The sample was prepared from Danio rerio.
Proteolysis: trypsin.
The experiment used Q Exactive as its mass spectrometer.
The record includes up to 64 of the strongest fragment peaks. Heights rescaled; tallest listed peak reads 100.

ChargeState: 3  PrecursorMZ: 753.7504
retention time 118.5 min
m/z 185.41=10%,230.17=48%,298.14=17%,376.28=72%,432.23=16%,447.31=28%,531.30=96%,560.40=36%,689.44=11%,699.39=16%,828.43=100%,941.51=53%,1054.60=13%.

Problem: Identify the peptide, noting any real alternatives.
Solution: [TMT6plex]-DSVPAELLSEATQELAK[TMT6plex]
How sure: almost certain, 99%

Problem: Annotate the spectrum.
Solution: b6 (828.43); b3 (531.30); y1 (376.28); b7 (941.51); whole tag (230.17); y3 (560.40); y2 (447.31); int PAE (298.14); b5 (699.39); b2 (432.23); b8 (1054.60); y4 (689.44)

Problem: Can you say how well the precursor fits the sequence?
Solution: Computed m/z 753.7543, giving -5.2 ppm error.

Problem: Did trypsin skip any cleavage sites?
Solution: No, none.

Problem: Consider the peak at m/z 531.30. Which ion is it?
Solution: m/z 531.30 corresponds to b3, i.e. the first 3 residues (DSV), charge 1+.

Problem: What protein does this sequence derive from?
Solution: Macrophage migration inhibitory factor (mif, Q0ZBR7), residues 13 to 29.